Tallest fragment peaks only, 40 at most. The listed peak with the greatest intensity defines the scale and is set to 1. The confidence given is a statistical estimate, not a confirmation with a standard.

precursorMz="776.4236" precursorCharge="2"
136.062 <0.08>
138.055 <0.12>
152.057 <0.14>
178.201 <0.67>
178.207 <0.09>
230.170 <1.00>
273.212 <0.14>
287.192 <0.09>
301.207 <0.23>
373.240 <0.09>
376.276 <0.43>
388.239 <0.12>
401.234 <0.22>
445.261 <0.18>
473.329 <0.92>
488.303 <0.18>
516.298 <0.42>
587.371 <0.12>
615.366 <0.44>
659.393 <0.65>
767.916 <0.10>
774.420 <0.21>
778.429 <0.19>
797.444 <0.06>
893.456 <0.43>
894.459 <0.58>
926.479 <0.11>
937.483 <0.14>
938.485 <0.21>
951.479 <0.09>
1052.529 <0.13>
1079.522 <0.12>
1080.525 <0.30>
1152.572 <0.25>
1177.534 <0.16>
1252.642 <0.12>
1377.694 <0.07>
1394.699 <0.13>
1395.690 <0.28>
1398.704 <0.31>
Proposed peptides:
1. [TMT6plex]-ASGAVYN[Deamidated]GEPK[TMT6plex] (confidence 0.99)
Modifications: a TMT 6/10/11-plex tag on the N-terminus, deamidation on N7 and a TMT 6/10/11-plex tag on K11; Formula: C63[13C]8H112N14[15N]2O22; Calculated monoisotopic mass: 1550.8346 Da; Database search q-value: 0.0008; From protein: Sphingosine-1-phosphate lyase 1 (Sgpl1, Q8R0X7); Position in protein: 145-155; Precursor neutral mass: 1550.833 Da; Order taken from the database: G8-E9
Explained peaks: cleaved tag (230.170); y2 (473.329); y4 (659.393); b5 (615.366); b7 (893.456); y1 (376.276); b4 (516.298); b1 (301.207); y5 (774.420); b6 (778.429); a4 (488.303); b3 (445.261); y6 (937.483); a1 (273.212); a5 (587.371); b2 (388.239); b9 (1079.522); precursor-NH3(2+) (767.916)

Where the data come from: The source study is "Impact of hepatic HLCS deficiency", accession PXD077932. The sample originates from Mus musculus. Conditions of this sample: run type: fraction series; material: liver; genotype: Hlcs floxed; time: 24 h fasted; tmt mix: eGFP-injected control and iCre-injected Hlcs liver knockout; fraction: 18. Proteolytic enzyme: trypsin. The measurements used Orbitrap Fusion Lumos as the mass spectrometer and HCD for fragmentation.